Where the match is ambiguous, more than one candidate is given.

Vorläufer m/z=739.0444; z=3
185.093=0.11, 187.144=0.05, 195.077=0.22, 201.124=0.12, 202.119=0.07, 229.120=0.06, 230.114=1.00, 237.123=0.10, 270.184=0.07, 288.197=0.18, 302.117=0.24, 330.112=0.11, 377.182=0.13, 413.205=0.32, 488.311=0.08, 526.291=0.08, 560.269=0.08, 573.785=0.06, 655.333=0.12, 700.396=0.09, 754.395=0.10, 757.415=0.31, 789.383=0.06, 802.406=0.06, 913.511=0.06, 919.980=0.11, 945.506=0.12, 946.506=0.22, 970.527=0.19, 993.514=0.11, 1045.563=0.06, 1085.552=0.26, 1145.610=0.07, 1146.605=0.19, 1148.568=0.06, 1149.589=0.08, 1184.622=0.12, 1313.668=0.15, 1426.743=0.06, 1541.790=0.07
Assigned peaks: {"int PS": 185.093, "int SL": 201.124, "a(2)": 202.119, "int LD": 229.120, "b(2)": 230.114, "y(2)-H2O": 270.184, "y(2)": 288.197, "b(3)": 377.182, "int PSLD": 413.205, "y(4)": 488.311, "int PSLDI": 526.291, "int PSLDIE": 655.333, "y(6)": 700.396, "y(7)": 757.415, "b(7)": 789.383, "y(9)": 913.511, "y(18)^2": 919.980, "y(10)": 970.527, "y(19)^2": 993.514, "y(11)": 1085.552, "y(12)": 1184.622, "y(13)": 1313.668, "y(14)": 1426.743, "y(15)": 1541.790}
Candidates:
1. TQFPSLDIEVDGGVGPDTVHK[+4.0251]: 99%
Molecular formula: C97H147[2H]4N25O34 | Error: +0.3 ppm | Intensity explained: 68% | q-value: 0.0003 | Protein match: Ribulose-phosphate 3-epimerase (RPE, Q96AT9) | Position in protein: 165-185 | Measured neutral mass: 2214.111 Da | Order not shown by the fragments: T1-Q2, P4-L6, G13-V14, P16-D17, T18-V19, H20-K21

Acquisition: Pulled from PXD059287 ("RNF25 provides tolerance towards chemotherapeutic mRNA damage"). The sample derives from Homo sapiens. The sample: strain: HAP1; material: cells; dose: 5 µM; time: 4 hours; extract: diGly (ubiquitin remnant) peptide enrichment. Proteins were proteolysed with trypsin. Fragmentation by HCD; spectra measured on Q Exactive Plus.